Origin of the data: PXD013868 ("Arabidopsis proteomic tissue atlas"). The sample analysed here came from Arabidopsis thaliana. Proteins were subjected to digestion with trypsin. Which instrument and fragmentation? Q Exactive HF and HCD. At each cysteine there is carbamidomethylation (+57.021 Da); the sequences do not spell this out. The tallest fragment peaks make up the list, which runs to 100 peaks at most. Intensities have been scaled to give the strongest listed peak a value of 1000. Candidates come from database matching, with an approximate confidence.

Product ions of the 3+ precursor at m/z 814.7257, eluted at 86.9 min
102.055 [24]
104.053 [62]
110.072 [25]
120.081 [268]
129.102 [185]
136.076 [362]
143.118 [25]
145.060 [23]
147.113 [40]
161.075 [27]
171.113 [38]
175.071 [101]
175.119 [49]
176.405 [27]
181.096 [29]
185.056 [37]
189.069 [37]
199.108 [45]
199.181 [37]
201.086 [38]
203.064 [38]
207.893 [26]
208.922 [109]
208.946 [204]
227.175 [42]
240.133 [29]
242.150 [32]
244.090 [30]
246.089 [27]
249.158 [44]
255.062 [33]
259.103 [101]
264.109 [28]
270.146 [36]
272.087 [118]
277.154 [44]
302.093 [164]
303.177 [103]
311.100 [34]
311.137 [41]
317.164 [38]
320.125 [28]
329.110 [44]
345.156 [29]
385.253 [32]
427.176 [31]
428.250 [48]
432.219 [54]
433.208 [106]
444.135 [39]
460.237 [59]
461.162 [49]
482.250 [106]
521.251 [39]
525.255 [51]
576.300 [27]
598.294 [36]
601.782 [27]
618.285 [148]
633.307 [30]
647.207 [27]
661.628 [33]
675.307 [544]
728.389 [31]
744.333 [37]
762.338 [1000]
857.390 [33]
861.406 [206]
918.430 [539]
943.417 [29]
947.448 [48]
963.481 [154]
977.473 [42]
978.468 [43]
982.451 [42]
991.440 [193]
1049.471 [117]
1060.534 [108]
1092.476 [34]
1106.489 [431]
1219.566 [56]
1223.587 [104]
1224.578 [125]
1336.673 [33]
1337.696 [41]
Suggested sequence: EKAVAEN(+0.98)GFLYLGMGVSGGEEGAR (very likely)
Molecular formula: C105H164N28O37S
Matched intensity: 62%
Bond coverage: 14 of 23
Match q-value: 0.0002
Protein's organism: Arabidopsis thaliana
Order taken from the database: E1-V4, A5-F9, G19-E20, G22-A23
Fragment matches:
ion	m/z
y1	175.119
y3	303.177
y4	432.219
y6	618.285
y7	675.307
y8	762.338
y9	861.406
y10	918.430
y11	1049.471
y12	1106.489
y13	1219.566
b4	428.250
b9	947.448
b10	1060.534
b11	1223.587
b12	1336.673
y8-H2O	744.333
y13-NH3++	601.782
b2-H2O	240.133
a1	102.055
AV-CO internal	143.118
SG internal	145.060
GM-CO internal	161.075
AV internal	171.113
GM internal	189.069
AE internal	201.086
AVA internal	242.150
GMG internal	246.089
LY-CO internal	249.158
LY internal	277.154
N(+0.98)GF internal	320.125
GMGV internal	345.156
N(+0.98)GFL internal	433.208
M immonium	104.053
F immonium	120.081
Y immonium	136.076